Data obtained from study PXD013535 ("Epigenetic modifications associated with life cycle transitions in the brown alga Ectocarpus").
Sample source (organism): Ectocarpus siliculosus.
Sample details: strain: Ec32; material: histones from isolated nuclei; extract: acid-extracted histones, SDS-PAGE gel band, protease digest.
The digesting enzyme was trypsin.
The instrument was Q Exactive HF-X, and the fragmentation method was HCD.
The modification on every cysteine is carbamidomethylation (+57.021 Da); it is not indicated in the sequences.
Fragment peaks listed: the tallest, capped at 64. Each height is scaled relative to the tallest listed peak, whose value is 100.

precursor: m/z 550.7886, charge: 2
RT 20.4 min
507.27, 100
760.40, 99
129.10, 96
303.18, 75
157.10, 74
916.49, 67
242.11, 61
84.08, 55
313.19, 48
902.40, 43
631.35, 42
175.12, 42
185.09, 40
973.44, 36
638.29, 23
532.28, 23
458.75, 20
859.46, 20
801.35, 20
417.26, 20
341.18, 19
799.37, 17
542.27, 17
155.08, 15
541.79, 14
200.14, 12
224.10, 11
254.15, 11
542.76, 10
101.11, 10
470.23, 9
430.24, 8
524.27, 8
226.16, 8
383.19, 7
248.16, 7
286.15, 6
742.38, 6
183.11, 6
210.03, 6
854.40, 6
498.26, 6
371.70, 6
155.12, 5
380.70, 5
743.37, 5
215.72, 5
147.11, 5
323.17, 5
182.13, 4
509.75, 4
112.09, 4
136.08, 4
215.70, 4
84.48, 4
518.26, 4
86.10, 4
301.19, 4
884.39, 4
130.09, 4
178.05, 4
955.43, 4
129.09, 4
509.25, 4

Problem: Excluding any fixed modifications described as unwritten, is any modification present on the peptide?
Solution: No, nothing to report.

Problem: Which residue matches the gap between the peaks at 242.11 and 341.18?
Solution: Observed 99.07, residue mass 99.07, matched to valine (V).

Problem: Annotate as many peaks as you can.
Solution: 175.12 = y1 +R, 417.26 = y3 +NK, 532.28 = y4 +D, 631.35 = y5 +V, 760.40 = y6 +E, 380.70 = y6²⁺, 859.46 = y7 +V, 430.24 = y7²⁺, 916.49 = y8 +G, 458.75 = y8²⁺, 507.27 = y9²⁺ +P, 185.09 = b2 +SP, 242.11 = b3 +G, 341.18 = b4 +V, 470.23 = b5 +E, 742.38 = y6-H2O, 743.37 = y6-NH3, 371.70 = y6-H2O²⁺, 224.10 = b3-H2O, 323.17 = b4-H2O, 157.10 = a2, 313.19 = a4, 541.79 = precursor-H2O²⁺, 542.27 = precursor-NH3²⁺, 155.08 = PG internal, 254.15 = PGV internal, 383.19 = PGVE internal, 84.08 = immonium K-NH3, 101.11 = immonium K, 112.09 = immonium R-NH3

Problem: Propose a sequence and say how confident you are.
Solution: SPGVEVDNKR 99%
Looks chimeric with: KATYGYDQR [z=2] - 200.14 = b2, 301.19 = b3, 303.18 = y2, 638.29 = y5, 799.37 = b7, 801.35 = y6, 902.40 = y7, 973.44 = y8